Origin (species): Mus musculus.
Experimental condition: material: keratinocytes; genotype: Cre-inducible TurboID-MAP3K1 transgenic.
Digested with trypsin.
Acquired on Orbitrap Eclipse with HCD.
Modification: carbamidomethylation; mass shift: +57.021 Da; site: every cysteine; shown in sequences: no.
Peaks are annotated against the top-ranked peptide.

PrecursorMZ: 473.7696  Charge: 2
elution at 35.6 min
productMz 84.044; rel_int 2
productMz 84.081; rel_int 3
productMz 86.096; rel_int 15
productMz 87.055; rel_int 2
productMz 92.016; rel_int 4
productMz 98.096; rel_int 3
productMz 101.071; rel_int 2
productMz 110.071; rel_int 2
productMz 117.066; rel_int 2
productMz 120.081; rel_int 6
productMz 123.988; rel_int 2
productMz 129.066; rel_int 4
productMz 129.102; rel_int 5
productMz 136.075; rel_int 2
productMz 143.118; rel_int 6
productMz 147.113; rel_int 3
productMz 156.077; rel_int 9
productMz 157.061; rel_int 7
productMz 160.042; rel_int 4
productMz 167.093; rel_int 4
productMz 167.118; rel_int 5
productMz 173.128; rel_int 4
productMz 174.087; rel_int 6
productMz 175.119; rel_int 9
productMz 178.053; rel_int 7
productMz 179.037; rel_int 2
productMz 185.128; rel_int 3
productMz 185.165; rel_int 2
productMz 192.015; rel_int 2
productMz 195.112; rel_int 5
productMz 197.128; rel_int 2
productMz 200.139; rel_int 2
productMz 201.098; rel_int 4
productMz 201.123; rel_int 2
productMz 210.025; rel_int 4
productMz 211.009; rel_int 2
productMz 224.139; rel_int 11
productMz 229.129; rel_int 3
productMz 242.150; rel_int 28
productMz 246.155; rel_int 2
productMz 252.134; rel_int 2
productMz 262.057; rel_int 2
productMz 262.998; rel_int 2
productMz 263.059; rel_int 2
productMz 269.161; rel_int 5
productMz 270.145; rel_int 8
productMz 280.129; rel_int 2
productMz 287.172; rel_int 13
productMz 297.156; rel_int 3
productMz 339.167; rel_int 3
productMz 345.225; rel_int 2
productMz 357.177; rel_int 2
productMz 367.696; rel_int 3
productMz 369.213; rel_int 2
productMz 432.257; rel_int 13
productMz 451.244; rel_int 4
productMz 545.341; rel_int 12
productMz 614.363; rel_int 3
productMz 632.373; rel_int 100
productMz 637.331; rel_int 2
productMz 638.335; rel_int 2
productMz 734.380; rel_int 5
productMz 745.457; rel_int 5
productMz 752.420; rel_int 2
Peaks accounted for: 632.373: y6; 86.096: Imm-L/I; 432.257: y4; 545.341: y5; 175.119: y1; 174.087: a3; 745.457: y7; 173.128: internal LS-CO; 297.156: b4-H2O; 614.363: y6-H2O; 201.123: internal LS; 345.225: y3; 117.066: a2
Shortlist:
* GSGLSLSLGR (99%)
Modified residues: none | Formula: C39H71N13O14 | Calculated monoisotopic mass: 945.5243 Da | Precursor mass error: +0.3 ppm | Intensity explained: 45% | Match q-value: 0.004 | Protein: Adipolin (C1qtnf12, Q8R2Z0) | Position in protein: 193-202 | Species: Mus musculus | Measured neutral mass: 945.525 Da | Order not shown by the fragments: G1-G3, L8-G9